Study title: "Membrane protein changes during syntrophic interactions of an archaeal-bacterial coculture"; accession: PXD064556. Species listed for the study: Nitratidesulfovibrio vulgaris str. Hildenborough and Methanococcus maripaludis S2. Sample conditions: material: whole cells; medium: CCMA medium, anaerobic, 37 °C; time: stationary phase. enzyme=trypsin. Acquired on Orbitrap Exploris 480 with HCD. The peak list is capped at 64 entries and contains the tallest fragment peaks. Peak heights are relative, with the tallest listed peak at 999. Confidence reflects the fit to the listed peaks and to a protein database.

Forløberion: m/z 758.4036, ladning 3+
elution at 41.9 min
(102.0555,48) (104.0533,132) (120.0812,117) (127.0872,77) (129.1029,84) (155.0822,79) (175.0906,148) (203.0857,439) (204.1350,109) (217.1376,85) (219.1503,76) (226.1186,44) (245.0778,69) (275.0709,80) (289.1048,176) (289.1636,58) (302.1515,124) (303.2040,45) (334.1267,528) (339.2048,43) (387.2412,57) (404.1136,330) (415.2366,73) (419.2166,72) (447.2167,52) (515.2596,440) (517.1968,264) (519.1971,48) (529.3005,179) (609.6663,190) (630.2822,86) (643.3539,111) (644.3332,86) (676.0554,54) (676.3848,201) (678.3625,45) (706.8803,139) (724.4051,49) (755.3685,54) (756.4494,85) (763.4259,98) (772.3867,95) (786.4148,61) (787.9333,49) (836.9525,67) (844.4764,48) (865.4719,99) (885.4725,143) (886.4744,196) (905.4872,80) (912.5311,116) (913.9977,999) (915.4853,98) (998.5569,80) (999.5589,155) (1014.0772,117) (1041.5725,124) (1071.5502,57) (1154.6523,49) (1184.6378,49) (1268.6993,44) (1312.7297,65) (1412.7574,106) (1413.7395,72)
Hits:
1. AMMIPGFLGSNIEGVLKPENR 0.99
Elemental formula: C100H165N27O29S2
Mass error: +8.0 ppm
Bond coverage: 15 of 20
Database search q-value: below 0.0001
From protein: Glutamate synthase domain-containing protein (DVU_0671, Q72EA7)
Protein's organism: Nitratidesulfovibrio vulgaris
Precursor neutral mass: 2272.189 Da
Explained peaks:
  102.0555 imm E
  104.0533 imm M
  120.0812 imm F
  127.0872 int(PG-CO)
  155.0822 int(PG)
  175.0906 a2
  203.0857 b2
  289.1636 y2
  302.1515 int(PGF)
  334.1267 b3
  415.2366 int(IPGF)
  419.2166 a4
  447.2167 b4
  515.2596 y4
  643.3539 y5
  678.3625 y12++
  706.8803 y13++
  763.4259 y14++
  836.9525 y15++
  865.4719 y16++
  905.4872 y17-NH3++
  912.5311 y8
  913.9977 y17++
  1041.5725 y9
  1154.6523 y10
  1268.6993 y11
  1412.7574 y13